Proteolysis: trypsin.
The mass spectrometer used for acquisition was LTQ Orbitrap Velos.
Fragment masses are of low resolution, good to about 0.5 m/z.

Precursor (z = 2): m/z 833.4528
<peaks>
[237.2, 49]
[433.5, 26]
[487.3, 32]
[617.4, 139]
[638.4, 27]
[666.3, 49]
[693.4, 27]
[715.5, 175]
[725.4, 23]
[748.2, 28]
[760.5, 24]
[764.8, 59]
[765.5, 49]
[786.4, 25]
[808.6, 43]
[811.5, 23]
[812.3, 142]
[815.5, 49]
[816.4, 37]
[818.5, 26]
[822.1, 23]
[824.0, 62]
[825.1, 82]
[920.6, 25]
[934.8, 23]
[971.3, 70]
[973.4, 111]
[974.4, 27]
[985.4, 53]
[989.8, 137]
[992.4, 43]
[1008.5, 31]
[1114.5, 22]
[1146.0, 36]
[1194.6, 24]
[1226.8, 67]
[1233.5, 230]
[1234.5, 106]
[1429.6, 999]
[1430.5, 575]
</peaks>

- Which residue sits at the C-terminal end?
  K = lysine.

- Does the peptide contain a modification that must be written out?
  Negative.

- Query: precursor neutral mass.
  By the relation M = (m/z − 1.00728) × 2, M is 1664.891 Da.

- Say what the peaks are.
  {"748.2": "y6", "973.4": "y8 +PQ", "487.3": "y8^2+", "1233.5": "y10 +PY", "617.4": "y10^2+", "1429.6": "y12 +PV", "715.5": "y12^2+", "764.8": "y13^2+ +V", "237.2": "b2 +HV", "693.4": "b6", "1114.5": "b10", "974.4": "y8 isotope", "1234.5": "y10 isotope", "1430.5": "y12 isotope"}

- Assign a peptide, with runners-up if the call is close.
  #1 HVPVPYPQPVYIEK [99%]

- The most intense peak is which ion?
  m/z 1429.6 is labelled y12, which refers to the last 12 residues (PVPYPQPVYIEK), charge 1+.

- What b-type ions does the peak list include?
  b2, b6 and b10.

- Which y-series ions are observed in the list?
  y6, y8, y10, y12 and y13.

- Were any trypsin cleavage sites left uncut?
  None were missed.